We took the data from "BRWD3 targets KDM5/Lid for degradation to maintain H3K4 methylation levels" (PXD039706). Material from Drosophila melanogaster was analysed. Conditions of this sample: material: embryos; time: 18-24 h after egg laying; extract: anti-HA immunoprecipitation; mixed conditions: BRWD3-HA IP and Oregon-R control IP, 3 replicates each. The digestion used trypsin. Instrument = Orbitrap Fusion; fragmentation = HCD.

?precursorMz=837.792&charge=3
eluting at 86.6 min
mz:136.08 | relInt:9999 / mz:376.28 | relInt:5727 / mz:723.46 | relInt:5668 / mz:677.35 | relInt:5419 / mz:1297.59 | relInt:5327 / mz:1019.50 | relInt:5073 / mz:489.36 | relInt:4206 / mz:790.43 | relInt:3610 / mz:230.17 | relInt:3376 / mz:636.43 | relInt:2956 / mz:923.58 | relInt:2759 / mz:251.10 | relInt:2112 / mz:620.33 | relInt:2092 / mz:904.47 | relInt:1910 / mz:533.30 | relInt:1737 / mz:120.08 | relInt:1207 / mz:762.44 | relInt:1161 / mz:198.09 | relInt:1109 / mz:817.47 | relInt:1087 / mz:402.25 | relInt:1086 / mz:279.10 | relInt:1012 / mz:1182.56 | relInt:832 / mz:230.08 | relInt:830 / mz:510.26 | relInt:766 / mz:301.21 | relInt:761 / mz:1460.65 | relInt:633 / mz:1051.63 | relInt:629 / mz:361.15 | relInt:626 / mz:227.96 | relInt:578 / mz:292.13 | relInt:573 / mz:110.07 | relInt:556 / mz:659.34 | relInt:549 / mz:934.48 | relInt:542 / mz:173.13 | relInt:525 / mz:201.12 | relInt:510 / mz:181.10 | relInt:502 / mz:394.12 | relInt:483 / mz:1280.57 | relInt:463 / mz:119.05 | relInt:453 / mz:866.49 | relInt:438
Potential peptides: unidentified
Precursor neutral mass: 2510.354 Da